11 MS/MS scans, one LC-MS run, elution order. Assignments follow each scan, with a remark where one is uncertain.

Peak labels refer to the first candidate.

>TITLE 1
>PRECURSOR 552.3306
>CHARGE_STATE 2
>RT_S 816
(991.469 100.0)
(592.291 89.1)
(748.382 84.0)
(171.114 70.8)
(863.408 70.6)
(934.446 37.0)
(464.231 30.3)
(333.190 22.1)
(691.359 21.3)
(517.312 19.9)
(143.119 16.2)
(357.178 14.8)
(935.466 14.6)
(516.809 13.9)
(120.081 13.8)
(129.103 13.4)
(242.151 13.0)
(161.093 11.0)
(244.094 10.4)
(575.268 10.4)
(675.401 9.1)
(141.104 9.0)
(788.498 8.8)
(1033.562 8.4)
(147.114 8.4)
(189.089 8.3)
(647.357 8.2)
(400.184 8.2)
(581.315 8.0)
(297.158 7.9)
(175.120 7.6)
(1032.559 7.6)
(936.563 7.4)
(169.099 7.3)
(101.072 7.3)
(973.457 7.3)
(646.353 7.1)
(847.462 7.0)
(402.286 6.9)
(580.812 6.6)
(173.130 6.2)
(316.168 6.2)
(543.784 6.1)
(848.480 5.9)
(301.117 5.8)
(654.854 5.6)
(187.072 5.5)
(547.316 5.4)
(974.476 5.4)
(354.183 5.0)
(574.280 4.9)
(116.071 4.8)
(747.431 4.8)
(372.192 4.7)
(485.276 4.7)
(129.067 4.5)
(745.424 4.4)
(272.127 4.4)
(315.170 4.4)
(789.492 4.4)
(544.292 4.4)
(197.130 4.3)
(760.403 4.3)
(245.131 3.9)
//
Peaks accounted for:
147.114,y_1 +K
547.316,y_5
675.401,y_6 +K
788.498,y_7 +I
516.809,y_9^2 +PF
169.099,b_2 +AP
316.168,b_3 +F
129.103,y_1-H2O
141.104,a_2
120.081,F immonium
First choice: APFIKVEATK (0.90)
Monoisotopic mass: 1102.6386 Da
Matched intensity: 10%
Bond coverage: 6 of 9
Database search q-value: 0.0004
Taxon: Acididesulfobacillus acetoxydans
Precursor neutral mass: 1102.647 Da

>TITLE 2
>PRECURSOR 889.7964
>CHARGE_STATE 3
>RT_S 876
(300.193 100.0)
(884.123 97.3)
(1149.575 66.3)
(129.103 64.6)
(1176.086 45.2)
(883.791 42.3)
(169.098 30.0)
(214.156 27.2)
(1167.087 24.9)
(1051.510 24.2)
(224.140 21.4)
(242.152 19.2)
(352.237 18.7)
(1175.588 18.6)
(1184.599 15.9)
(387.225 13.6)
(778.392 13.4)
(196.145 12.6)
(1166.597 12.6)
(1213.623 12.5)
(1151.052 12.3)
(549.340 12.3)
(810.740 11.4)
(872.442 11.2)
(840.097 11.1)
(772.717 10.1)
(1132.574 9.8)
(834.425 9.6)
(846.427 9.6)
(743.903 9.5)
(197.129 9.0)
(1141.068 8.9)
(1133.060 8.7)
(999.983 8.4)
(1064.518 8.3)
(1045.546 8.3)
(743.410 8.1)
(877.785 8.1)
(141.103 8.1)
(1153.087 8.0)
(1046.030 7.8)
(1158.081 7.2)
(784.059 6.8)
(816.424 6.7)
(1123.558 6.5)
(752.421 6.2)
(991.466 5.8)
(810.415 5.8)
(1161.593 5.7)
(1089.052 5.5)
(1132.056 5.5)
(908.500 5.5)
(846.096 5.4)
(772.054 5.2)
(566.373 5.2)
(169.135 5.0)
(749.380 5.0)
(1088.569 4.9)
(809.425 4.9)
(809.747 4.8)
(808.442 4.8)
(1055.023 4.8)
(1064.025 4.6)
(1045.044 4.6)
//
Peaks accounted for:
300.193,y_3 +PAL
387.225,y_4 +S
1051.510,y_21^2
1149.575,y_23^2 +PV
1213.623,y_24^2 +K
242.152,b_2 +QL
566.373,b_5 +KPV
752.421,b_14^2
1141.068,b_22^2
1184.599,b_23^2 +S
224.140,b_2-H2O
352.237,b_3-H2O
549.340,b_5-NH3
743.410,b_14-H2O^2
743.903,b_14-NH3^2
908.500,b_17-H2O^2
1045.044,b_20-H2O^2
1045.546,b_20-NH3^2
1088.569,b_21-H2O^2
1089.052,b_21-NH3^2
1132.574,b_22-NH3^2
1175.588,b_23-H2O^2
1176.086,b_23-NH3^2
214.156,a_2
883.791,prec-H2O^3
884.123,prec-NH3^3
141.103,PA-CO internal
169.098,PA internal
169.135,PV-CO internal
197.129,PV internal
First choice: QLKPVPAENRGDVVKSDSGESSSPAL (0.60)
Precursor neutral mass: 2666.367 Da

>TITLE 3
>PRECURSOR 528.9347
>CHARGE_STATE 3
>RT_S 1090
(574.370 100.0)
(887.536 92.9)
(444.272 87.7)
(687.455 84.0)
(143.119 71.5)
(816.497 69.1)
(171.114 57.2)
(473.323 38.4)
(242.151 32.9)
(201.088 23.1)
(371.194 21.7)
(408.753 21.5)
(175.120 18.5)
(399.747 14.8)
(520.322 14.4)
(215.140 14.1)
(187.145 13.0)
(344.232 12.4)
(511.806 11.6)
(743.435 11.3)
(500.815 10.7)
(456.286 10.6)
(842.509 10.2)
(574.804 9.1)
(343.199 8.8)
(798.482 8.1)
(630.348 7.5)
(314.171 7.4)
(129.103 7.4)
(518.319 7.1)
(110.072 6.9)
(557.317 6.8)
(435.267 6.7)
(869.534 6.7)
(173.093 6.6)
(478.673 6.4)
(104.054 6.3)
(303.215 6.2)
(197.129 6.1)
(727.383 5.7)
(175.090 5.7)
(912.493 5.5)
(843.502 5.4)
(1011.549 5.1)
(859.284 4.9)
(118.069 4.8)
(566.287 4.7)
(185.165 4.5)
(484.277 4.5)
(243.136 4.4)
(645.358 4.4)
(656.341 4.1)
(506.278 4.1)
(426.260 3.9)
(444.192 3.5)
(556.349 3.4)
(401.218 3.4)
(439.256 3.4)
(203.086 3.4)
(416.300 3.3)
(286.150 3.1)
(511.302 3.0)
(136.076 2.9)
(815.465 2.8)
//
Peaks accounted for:
175.120,y_1 +R
518.319,y_4 +MVI
1011.549,y_9
506.278,y_9^2
574.804,y_10^2 +H
656.341,y_11^2 +Y
727.383,y_13^2 +AA
203.086,b_2 +MA
175.090,a_2
104.054,M immonium
110.072,H immonium
136.076,Y immonium
First choice: MAAYHGADHIMVIR (0.90)
Monoisotopic mass: 1583.7701 Da
Matched intensity: 7%
Bond coverage: 7 of 13
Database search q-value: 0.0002
Taxon: Acididesulfobacillus acetoxydans
Precursor neutral mass: 1583.782 Da
Apparently also in the isolation window: GLAELTGIKR/2 at m/z 529.32, with b_2 171.114, b_3 242.151, y_2 303.215, b_4 371.194, y_3 416.300, y_4 473.323, b_5 484.277, y_5 574.370, y_6 687.455, y_7 816.497, y_8 887.536

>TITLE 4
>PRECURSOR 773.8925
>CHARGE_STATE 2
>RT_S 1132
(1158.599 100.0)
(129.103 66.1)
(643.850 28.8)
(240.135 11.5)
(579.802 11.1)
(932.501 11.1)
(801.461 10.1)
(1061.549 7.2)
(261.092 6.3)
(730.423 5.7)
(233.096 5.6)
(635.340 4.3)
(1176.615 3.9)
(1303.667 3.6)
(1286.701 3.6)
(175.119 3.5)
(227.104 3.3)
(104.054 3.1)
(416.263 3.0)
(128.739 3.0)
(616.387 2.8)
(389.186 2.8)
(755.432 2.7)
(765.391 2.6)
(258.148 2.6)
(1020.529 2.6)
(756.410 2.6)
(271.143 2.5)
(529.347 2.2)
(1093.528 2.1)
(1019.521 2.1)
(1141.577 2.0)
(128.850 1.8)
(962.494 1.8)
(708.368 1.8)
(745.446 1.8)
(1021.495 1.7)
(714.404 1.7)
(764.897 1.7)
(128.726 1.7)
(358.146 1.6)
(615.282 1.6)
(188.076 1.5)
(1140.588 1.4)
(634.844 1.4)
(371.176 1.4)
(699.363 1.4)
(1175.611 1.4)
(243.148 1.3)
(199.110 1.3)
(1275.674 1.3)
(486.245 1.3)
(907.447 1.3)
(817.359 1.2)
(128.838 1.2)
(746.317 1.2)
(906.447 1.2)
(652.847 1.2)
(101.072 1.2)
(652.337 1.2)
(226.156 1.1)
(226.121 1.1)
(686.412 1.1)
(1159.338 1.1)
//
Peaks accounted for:
175.119,y_1 +R
416.263,y_4 +GAI
529.347,y_5 +L
616.387,y_6 +S
730.423,y_7 +N
801.461,y_8 +A
932.501,y_9 +M
1061.549,y_10 +E
1158.599,y_11 +P
579.802,y_11^2
1286.701,y_12 +K
643.850,y_12^2
708.368,y_13^2 +E
261.092,b_2 +ME
389.186,b_3 +K
486.245,b_4 +P
615.282,b_5 +E
746.317,b_6 +M
817.359,b_7 +A
1140.588,y_11-H2O
1141.577,y_11-NH3
634.844,y_12-H2O^2
635.340,y_12-NH3^2
699.363,y_13-H2O^2
371.176,b_3-H2O
233.096,a_2
199.110,PE-CO internal
226.156,KP internal
227.104,PE internal
240.135,EK-H2O internal
258.148,EK internal
358.146,PEM internal
104.054,M immonium
First choice: MEKPEMANSLGAIR (0.99)
Monoisotopic mass: 1545.7643 Da
Matched intensity: 67%
Bond coverage: 11 of 13
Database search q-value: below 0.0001
Taxon: Acididesulfobacillus acetoxydans
Precursor neutral mass: 1545.770 Da

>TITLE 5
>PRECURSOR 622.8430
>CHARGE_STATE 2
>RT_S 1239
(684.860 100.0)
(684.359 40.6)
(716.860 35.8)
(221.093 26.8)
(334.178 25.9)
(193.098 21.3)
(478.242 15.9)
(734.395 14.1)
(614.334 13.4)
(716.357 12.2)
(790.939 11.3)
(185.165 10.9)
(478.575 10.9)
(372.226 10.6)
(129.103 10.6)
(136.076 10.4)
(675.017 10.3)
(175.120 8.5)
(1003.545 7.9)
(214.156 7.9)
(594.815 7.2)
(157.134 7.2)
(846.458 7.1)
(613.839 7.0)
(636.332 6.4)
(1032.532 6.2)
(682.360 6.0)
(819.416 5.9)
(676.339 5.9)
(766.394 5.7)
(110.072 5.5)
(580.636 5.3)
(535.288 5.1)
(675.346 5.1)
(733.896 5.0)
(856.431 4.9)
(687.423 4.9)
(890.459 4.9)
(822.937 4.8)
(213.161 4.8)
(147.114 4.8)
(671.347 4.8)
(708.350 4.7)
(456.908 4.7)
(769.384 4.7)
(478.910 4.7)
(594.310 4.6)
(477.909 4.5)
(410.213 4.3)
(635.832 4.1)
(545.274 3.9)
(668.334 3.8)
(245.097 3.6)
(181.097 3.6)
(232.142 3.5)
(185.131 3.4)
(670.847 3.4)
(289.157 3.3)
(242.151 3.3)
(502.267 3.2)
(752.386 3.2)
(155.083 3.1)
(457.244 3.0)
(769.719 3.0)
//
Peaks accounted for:
147.114,y_1 +K
372.226,y_4 +PGA
535.288,y_5 +Y
682.360,y_6 +F
819.416,y_7 +H
410.213,y_7^2
890.459,y_8 +A
1003.545,y_9 +L
502.267,y_9^2
242.151,b_2 +QI
129.103,y_1-H2O
856.431,b_7-NH3
214.156,a_2
613.839,prec-H2O^2
614.334,prec-NH3^2
110.072,H immonium
136.076,Y immonium
First choice: QILAHFYPGAK (0.90)
Monoisotopic mass: 1243.6713 Da
Matched intensity: 19%
Bond coverage: 7 of 10
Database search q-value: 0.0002
Taxon: Acididesulfobacillus acetoxydans
Precursor neutral mass: 1243.671 Da

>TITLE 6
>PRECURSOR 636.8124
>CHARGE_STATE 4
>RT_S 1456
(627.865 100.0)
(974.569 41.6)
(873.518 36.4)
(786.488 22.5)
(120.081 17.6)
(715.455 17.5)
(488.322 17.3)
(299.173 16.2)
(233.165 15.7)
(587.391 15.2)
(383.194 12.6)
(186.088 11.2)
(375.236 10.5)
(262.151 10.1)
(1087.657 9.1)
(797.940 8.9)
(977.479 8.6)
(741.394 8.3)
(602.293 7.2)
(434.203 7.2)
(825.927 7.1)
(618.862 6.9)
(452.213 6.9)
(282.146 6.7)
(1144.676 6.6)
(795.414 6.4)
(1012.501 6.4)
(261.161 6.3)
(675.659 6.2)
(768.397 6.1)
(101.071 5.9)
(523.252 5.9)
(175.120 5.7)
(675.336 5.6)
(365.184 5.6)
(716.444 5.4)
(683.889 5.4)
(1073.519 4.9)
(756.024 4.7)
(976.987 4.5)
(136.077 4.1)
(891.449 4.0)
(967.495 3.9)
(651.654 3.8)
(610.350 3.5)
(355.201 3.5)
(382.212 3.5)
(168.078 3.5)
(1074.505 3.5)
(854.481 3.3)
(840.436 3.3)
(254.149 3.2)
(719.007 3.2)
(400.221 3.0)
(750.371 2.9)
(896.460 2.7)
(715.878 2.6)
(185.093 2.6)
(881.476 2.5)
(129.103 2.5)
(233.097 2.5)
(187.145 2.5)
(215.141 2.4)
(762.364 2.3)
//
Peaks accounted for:
175.120,y_1 +R
715.878,y_11^2
825.927,y_13^2 +GY
891.449,y_14^2 +M
976.987,y_16^2 +GN
651.654,y_16^3
1012.501,y_17^2 +A
675.336,y_17^3
719.007,y_18^3 +M
261.161,b_2 +FL
233.165,a_2
120.081,F immonium
136.077,Y immonium
First choice: FLEMAGNMGYHYVNKTEDIRR (0.90)
Monoisotopic mass: 2543.2049 Da
Matched intensity: 15%
Bond coverage: 8 of 20
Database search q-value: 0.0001
Taxon: Acididesulfobacillus acetoxydans
Precursor neutral mass: 2543.220 Da
Apparently also in the isolation window: QGLTSAQVLLSR/2 at m/z 636.87, with b_2 186.088, y_2 262.151, b_3 299.173, y_3 375.236, b_4 400.221, y_4 488.322, y_5 587.391, y_6 715.455, y_7 786.488, y_8 873.518, y_9 974.569, y_10 1087.657, y_11 1144.676

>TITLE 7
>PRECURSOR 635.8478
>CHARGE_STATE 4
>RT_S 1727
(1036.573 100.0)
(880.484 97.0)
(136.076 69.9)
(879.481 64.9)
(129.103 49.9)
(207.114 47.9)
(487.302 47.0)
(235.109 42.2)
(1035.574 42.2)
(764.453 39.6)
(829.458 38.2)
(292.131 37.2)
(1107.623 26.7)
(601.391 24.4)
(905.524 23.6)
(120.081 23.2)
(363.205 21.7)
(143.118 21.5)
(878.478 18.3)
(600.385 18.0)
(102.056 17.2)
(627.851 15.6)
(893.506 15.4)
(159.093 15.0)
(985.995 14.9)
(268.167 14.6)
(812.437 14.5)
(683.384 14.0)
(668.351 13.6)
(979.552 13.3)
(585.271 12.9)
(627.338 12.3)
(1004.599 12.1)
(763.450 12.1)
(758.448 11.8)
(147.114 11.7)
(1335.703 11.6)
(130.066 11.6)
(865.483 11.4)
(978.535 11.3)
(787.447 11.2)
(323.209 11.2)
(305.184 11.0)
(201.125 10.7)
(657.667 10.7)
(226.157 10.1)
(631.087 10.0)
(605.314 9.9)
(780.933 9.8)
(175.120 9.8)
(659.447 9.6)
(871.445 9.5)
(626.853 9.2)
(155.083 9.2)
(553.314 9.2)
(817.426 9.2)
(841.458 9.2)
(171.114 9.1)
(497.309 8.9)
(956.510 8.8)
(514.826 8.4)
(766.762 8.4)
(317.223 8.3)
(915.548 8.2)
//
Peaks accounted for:
147.114,y_1 +K
305.184,y_3 +TG
1335.703,y_12
668.351,y_12^2
780.933,y_14^2 +PK
829.458,y_15^2 +P
553.314,y_15^3
497.309,b_5
683.384,b_6 +W
812.437,b_7 +E
129.103,y_1-H2O
201.125,y_4-NH3^2
841.458,b_16-H2O^2
102.056,E immonium
120.081,F immonium
136.076,Y immonium
159.093,W immonium
First choice: KAVPTWEAPPKPGPDQFYLLTGK (0.90)
Monoisotopic mass: 2539.3475 Da
Matched intensity: 25%
Bond coverage: 8 of 22
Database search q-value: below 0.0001
Taxon: Acididesulfobacillus acetoxydans
Precursor neutral mass: 2539.362 Da
Apparently also in the isolation window: YAGVDYIGALAR/2 at m/z 634.84, with y_1 175.120, b_2 235.109, b_3 292.131, y_5 487.302, y_6 600.385, y_7 763.450, y_8 878.478

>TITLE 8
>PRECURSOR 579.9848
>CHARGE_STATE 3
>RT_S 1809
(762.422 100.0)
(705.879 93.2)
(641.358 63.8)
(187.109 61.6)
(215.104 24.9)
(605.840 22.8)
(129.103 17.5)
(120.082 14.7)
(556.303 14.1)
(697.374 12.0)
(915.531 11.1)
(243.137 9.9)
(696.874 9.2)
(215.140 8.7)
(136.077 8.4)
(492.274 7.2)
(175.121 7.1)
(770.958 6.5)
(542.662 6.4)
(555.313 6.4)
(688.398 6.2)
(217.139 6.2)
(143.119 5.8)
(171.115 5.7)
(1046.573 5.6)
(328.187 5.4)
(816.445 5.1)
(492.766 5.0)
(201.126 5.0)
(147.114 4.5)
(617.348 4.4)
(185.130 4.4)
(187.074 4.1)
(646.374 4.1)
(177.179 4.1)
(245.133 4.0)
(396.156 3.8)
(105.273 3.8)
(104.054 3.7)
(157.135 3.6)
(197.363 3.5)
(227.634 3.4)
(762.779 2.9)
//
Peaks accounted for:
175.121,y_1 +R
555.313,y_4 +HSR
492.274,y_8^2
556.303,y_9^2 +Q
605.840,y_10^2 +V
641.358,y_11^2 +A
705.879,y_12^2 +E
762.422,y_13^2 +I
215.104,b_2 +DV
328.187,b_3 +I
696.874,y_12-H2O^2
187.109,a_2
143.119,AV-CO internal
171.115,AV internal
201.126,TV internal
215.140,IE-CO internal
243.137,IE internal
697.374,y_12-H2O^2 iso1
First choice: DVIEAVQTVVEHSRR (0.99)
Monoisotopic mass: 1736.9169 Da
Matched intensity: 76%
Bond coverage: 8 of 14
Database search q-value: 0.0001
Taxon: Acididesulfobacillus acetoxydans
Precursor neutral mass: 1736.933 Da

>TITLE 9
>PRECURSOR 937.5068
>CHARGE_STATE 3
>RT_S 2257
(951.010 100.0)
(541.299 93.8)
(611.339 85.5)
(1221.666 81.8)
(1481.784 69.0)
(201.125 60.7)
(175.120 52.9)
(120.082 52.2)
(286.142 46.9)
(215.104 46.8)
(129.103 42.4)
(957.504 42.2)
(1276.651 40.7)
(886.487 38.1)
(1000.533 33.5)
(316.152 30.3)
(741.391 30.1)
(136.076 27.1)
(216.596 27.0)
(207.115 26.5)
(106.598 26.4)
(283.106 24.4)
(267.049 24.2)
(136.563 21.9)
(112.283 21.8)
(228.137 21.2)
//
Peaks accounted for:
175.120,y_1 +R
1221.666,y_12
611.339,y_12^2
1481.784,y_14 +PY
741.391,y_14^2
215.104,b_2 +VD
286.142,b_3 +A
201.125,VT internal
228.137,NL internal
120.082,F immonium
136.076,Y immonium
First choice: VDAVTGELLGFNLPYPGPGEGKPVIDR (0.60)
Precursor neutral mass: 2809.499 Da

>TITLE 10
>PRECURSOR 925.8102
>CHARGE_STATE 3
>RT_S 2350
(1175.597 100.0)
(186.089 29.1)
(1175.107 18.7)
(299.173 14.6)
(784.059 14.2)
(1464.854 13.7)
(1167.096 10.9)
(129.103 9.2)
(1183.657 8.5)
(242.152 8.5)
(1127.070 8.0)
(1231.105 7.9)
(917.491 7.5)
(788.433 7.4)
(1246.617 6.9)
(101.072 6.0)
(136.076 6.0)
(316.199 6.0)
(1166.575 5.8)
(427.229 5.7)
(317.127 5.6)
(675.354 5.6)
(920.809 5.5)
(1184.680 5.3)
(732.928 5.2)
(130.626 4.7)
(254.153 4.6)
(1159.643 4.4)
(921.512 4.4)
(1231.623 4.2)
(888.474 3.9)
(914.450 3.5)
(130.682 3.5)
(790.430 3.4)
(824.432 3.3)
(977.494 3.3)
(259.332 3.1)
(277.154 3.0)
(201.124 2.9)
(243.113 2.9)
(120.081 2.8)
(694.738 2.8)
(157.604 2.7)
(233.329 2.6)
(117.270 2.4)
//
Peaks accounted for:
675.354,y_6
788.433,y_7 +L
1175.107,y_21^2
186.089,b_2 +AN
299.173,b_3 +L
427.229,b_4 +Q
129.103,y_1-H2O
1166.575,y_21-NH3^2
101.072,Q immonium
120.081,F immonium
First choice: ANLQPPTTFAEFEKDAQVLTNAQNK (0.60)
Precursor neutral mass: 2774.409 Da

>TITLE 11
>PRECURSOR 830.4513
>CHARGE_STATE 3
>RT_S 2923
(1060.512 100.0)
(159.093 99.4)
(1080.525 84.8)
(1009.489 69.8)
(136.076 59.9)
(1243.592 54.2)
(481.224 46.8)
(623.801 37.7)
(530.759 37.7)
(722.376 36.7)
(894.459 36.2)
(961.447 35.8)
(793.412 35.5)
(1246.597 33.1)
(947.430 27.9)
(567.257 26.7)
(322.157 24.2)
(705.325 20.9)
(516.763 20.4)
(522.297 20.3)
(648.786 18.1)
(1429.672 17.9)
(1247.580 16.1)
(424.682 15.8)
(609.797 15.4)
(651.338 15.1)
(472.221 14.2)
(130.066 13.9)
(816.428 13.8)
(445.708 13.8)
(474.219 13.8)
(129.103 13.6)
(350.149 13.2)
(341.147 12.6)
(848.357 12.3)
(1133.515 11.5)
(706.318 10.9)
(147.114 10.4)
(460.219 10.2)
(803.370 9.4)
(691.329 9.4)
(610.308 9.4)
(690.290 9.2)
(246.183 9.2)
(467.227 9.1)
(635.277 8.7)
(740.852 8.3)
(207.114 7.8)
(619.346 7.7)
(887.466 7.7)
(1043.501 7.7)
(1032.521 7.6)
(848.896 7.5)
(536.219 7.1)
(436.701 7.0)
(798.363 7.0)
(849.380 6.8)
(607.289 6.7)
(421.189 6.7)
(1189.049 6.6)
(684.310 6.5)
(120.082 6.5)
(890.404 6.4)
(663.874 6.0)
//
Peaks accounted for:
147.114,y_1 +K
816.428,y_8
887.466,y_9 +A
663.874,b_13^2
129.103,y_1-H2O
130.066,y_2-NH3^2
1032.521,y_10-H2O
516.763,y_10-H2O^2
619.346,b_12-H2O^2
793.412,b_15-NH3^2
136.076,Y immonium
First choice: KDTNLVLDLATAALYAGQNGLAEK (0.60) or NIGYARVSTIEQNEARQLEGLK (0.10)
Another sequence also explains some of the peaks.
Precursor neutral mass: 2488.332 Da
Apparently also in the isolation window: IPENPHDSAVWYADTAAEFEVK/3 at m/z 830.40, with y_2 246.183, y_5 651.338, y_6 722.376, b_7 803.370, b_8 890.404, y_8 894.459, y_9 1009.489, b_10 1060.512, y_10 1080.525, y_11 1243.592, y_12 1429.672

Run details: organism=Acididesulfobacillus acetoxydans. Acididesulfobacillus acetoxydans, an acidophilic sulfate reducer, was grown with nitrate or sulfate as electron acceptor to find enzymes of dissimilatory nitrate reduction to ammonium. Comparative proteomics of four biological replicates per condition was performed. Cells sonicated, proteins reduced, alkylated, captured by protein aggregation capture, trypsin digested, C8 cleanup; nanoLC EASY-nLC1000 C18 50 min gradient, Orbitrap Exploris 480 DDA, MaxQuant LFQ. The sample: strain: DSM 29876; material: cells; medium: anoxic basal medium with glycerol and yeast extract; time: mid-exponential phase; treatment: nitrate as electron acceptor (20 mM nitrate). Enzyme: trypsin. The measurements used Orbitrap Exploris 480 as the mass spectrometer and HCD for fragmentation.